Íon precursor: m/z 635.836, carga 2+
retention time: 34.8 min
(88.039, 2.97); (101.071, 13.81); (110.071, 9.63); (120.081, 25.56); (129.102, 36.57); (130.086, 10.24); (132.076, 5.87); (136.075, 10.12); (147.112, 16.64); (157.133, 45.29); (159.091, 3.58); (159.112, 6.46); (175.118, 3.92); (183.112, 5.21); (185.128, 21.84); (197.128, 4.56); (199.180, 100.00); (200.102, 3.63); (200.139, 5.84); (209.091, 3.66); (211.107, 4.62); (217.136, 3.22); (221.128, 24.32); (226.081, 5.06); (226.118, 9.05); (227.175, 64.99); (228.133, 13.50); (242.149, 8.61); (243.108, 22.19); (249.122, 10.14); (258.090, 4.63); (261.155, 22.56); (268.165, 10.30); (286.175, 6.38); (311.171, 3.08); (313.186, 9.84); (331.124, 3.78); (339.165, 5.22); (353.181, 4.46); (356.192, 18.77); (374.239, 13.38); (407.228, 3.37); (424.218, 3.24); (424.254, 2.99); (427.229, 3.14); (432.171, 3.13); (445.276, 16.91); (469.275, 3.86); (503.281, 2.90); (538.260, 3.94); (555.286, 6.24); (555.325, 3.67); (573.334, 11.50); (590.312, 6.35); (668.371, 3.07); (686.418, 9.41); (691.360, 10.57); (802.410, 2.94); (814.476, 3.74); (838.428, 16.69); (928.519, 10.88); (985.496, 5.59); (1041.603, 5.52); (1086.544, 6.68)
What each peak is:
| m/z | ion |
|---|---|
| 147.112 | y1 |
| 374.239 | y3 |
| 503.281 | y4 |
| 590.312 | y5 |
| 691.360 | y6 |
| 838.428 | y7 |
| 985.496 | y8 |
| 1086.544 | y9 |
| 185.128 | b2 |
| 286.175 | b3 |
| 129.102 | y1-H2O |
| 130.086 | y1-NH3 |
| 268.165 | b3-H2O |
| 157.133 | a2 |
| 331.124 | internal SEN |
| 432.171 | internal TSEN |
| 120.081 | immonium F |
Proposed peptide: AITFFTSENIK
Confidence in the match: 0.99
Also possible: -
Mods: none; Elemental formula: C59H91N13O18; Matched intensity: 32%; Cleavages seen: 8 of 10; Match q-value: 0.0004; Organism: Plasmodium falciparum; Neutral mass: 1269.657 Da; Order not fixed by the main ion series: A1-I2, N9-I10
Another precursor seems to contribute: LLINQIQALNK [z=2] - b2 227.175, y2 261.155, y4 445.276, y5 573.334, y6 686.418, y7 814.476, y8 928.519, y9 1041.603

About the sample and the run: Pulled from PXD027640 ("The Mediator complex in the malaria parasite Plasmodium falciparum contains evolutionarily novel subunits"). The sample was prepared from Plasmodium falciparum 3D7. Sample conditions: strain: 3D7; genotype: PfMed31 HA-tagged; treatment: bait: PfMed31-HA. Enzyme used for proteolysis: trypsin. Instrument = Q Exactive.